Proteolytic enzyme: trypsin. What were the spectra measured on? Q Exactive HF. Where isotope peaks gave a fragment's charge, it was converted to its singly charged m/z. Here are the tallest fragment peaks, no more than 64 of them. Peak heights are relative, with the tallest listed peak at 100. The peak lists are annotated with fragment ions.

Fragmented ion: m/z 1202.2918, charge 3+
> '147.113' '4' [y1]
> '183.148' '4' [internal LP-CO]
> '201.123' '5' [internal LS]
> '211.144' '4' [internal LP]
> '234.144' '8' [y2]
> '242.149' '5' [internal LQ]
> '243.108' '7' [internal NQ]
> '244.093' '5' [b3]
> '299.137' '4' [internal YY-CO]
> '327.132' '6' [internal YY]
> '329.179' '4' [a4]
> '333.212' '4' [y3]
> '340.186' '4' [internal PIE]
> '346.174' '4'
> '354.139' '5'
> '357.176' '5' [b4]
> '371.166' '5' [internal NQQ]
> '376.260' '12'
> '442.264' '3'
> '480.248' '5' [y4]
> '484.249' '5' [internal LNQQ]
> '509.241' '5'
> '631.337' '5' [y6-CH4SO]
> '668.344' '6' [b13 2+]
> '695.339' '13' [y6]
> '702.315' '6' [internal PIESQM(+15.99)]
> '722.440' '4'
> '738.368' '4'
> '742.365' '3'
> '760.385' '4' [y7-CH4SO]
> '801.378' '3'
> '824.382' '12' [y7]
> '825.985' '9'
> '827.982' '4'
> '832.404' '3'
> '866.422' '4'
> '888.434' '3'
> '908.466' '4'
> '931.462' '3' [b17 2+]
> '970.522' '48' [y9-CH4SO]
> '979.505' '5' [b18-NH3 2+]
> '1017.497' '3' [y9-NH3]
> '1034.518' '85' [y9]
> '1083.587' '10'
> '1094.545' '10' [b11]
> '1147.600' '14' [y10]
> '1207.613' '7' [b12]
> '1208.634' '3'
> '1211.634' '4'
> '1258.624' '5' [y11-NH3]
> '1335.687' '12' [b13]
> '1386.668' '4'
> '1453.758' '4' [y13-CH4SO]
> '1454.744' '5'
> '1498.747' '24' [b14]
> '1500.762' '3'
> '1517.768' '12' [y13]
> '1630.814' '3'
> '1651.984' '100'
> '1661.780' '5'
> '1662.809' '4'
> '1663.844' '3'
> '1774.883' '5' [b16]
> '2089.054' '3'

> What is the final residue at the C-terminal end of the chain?
K (lysine).

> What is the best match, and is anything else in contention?
GEGILITSHGELQYYLSLLNQQLPIESQM(+15.99)VSK (prob. 99%)

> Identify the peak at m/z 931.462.
It is b17 2+ at m/z 931.462: the first 17 residues (GEGILITSHGELQYYLS), charge 2+.

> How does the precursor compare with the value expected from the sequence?
Expected m/z 1202.2904; deviation +1.1 ppm.